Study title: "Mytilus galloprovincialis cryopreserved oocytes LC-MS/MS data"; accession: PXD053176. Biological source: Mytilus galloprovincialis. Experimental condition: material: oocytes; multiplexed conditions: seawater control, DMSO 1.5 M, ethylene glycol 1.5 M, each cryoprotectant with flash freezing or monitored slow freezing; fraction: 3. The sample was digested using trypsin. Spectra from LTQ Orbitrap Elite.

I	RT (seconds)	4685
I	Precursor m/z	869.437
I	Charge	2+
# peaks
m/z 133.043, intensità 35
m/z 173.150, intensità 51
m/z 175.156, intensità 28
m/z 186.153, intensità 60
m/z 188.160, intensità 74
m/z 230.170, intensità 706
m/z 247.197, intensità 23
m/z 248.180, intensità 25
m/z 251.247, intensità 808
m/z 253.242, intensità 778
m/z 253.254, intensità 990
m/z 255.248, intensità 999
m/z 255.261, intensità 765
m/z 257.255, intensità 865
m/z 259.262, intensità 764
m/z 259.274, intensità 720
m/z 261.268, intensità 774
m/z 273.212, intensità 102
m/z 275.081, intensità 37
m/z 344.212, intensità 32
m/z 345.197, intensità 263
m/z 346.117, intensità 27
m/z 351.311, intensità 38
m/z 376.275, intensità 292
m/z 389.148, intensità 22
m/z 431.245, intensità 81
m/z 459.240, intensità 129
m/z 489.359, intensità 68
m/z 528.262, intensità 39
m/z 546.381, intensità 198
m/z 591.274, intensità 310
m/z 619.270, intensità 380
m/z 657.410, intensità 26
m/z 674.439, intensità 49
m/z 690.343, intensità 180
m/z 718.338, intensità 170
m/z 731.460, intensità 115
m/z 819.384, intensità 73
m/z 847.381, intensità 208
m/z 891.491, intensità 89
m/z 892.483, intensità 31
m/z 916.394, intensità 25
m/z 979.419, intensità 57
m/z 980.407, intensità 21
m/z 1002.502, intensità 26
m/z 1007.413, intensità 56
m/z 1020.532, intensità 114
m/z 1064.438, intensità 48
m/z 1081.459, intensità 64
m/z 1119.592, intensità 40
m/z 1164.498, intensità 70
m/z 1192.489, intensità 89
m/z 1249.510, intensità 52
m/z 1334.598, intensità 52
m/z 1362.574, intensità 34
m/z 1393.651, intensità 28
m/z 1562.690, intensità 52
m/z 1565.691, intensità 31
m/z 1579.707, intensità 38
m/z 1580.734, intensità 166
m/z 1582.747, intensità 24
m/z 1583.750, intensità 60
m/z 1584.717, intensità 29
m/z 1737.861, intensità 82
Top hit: [TMT6plex]-DNC[Carbamidomethyl]VEC[Carbamidomethyl]GQGLK[TMT6plex] (0.99)
Modified residues: a TMT 6/10/11-plex tag on the N-terminus, carbamidomethylation on C3, carbamidomethylation on C6 and a TMT 6/10/11-plex tag on K11
Molecular formula: C65[13C]8H122N18[15N]2O24S2
Calculated mass: 1736.8591 Da
Intensity explained: 32%
Bonds covered: 10 of 10
Protein: MRH domain-containing protein (MGAL_10B020092, A0A8B6GV17)
Protein positions: 411-421
Organism: Mytilus galloprovincialis
Measured neutral mass: 1736.859 Da
Order not fixed by the main ion series: none
Ions assigned: 376.28 is y1 | 489.36 is y2 | 546.38 is y3 | 674.44 is y4 | 731.46 is y5 | 891.49 is y6 | 1020.53 is y7 | 1119.59 is y8 | 345.20 is b1 | 459.24 is b2 | 619.27 is b3 | 718.34 is b4 | 847.38 is b5 | 1007.41 is b6 | 1064.44 is b7 | 1192.49 is b8 | 1249.51 is b9 | 657.41 is y4-NH3 | 431.25 is a2 | 591.27 is a3 | 690.34 is a4 | 819.38 is a5 | 979.42 is a6 | 1164.50 is a8 | 1737.86 is prec | 346.12 is C[Carbamidomethyl]GQ internal | 389.15 is C[Carbamidomethyl]VE internal | 133.04 is C(cam) immonium | 230.17 is tag ion